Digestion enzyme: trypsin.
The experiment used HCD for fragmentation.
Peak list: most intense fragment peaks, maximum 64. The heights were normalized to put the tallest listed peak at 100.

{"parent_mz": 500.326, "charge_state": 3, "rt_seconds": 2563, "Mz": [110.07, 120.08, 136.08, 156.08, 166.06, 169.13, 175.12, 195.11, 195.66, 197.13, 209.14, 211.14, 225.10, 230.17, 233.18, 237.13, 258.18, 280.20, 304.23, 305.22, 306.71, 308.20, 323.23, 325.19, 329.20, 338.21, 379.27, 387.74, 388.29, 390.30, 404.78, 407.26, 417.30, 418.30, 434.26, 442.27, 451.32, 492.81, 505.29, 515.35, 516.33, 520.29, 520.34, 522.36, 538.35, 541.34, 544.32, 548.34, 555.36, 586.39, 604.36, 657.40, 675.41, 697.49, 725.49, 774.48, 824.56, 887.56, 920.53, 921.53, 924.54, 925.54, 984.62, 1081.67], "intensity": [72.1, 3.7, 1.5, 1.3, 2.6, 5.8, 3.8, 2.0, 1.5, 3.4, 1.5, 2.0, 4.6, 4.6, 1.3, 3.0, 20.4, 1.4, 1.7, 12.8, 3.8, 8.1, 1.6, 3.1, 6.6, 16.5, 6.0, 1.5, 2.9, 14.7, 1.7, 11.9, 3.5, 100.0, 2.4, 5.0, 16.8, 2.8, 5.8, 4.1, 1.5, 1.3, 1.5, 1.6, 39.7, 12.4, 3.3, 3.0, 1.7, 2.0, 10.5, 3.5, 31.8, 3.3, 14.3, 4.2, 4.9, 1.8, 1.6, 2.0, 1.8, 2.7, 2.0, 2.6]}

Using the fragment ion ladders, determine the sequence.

The precursor appears at m/z 500.326 with charge 3+; its neutral mass is 1497.956 Da.

y ions read from the C-terminal end; the starting point is water plus a proton (19.018):
y1 451.32: +432.30 = K(+304.21)
y2 538.35: +87.03 = S
y3 675.41: +137.06 = H
y4 774.48: +99.07 = V
y5 887.56: +113.08 = L/I
y6 984.62: +97.06 = P
y7 1081.67: +97.05 = P
What remains between the final y ion and the whole peptide (MH+)? 417.29 = L/I with the terminal +304.21

b-ion series, N-terminus onward, starting at 1.007 (a proton):
b1 418.30: +417.29 = L/I with the terminal +304.21
b2 515.35: +97.05 = P
b4 725.49: +210.14 = tentatively L/I + P, order unknown
b5 824.56: +99.07 = V
From the final b ion to the full peptide (MH+, water subtracted): 656.39 = an unresolved gap

Calculated mass 1497.953 Da; matched peptide (+304.21)-IPPLVHSK(+304.21). The masses do not tell L from I, so that choice is not read from the ladders.

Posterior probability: 0.99
Identified fragments:
| m/z | ion |
|---|---|
| 418.30 | b1 |
| 110.07 | imm H |
| 538.35 | y2 |
| 675.41 | y3 |
| 451.32 | y1 |
| 338.21 | y3++ |
| 390.30 | a1 |
| 725.49 | b4 |
| 305.22 | cleaved tag |
| 541.34 | y7++ |
| 407.26 | int PPLV |
| 308.20 | int PPL |
| 329.20 | y3-H2O++ |
| 824.56 | b5 |
| 225.10 | int HS |
| 774.48 | y4 |
| 515.35 | b2 |
| 657.40 | y3-H2O |
| 544.32 | int PPLVH |
| 697.49 | a4 |
| 237.13 | int VH |
| 492.81 | y6++ |
| 1081.67 | y7 |
| 984.62 | y6 |
| 211.14 | int PL |
| 195.11 | int PP |
| 887.56 | y5 |
| 387.74 | y4++ |
| 209.14 | int VH-CO |
| 520.34 | y2-H2O |